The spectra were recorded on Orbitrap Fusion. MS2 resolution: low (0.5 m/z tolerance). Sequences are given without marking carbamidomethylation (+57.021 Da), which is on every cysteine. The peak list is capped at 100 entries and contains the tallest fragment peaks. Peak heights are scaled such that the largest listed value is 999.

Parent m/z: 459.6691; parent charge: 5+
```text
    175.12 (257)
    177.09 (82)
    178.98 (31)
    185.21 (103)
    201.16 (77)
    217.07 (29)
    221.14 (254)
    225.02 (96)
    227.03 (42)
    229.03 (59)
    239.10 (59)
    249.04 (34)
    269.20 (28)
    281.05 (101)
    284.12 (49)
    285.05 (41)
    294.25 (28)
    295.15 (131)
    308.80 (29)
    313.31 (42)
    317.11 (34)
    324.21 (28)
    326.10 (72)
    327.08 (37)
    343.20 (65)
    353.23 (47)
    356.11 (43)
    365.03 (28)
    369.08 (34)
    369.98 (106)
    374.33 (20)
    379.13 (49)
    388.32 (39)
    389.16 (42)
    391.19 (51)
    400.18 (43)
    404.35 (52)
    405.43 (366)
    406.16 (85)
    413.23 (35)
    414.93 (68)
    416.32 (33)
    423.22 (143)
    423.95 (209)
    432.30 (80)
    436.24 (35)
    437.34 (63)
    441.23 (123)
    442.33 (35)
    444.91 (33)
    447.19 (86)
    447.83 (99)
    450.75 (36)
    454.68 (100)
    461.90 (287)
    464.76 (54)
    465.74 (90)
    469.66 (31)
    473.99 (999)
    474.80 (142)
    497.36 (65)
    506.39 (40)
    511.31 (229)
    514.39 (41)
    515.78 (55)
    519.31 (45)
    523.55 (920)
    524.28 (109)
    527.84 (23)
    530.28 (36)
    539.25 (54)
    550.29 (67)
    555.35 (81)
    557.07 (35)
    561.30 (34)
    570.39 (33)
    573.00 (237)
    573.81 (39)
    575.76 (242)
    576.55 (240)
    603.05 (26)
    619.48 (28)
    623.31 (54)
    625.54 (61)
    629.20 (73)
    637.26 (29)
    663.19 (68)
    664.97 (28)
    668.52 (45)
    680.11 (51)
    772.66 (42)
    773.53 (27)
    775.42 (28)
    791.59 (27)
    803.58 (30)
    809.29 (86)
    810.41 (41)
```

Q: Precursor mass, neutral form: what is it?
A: By the relation M = (m/z − 1.00728) × 5, M is 2293.309 Da.

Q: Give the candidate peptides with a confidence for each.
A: FPKLHDAIVEVVTCLLRKR
Estimated probability: 99%

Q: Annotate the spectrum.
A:
| m/z | ion |
|---|---|
| 175.12 | y1 |
| 423.22 | y6++ |
| 473.99 | y7++ |
| 523.55 | y8++ |
| 573.00 | y9++ |
| 623.31 | b5 |
| 369.98 | b6++ |
| 809.29 | b7 |
| 405.43 | b7++ |
| 461.90 | b8++ |
| 511.31 | b9++ |
| 575.76 | b10++ |
| 441.23 | y3-H2O |
| 555.35 | y4-NH3 |
| 810.41 | b7 13C |

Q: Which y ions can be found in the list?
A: y1, y6, y7, y8 and y9.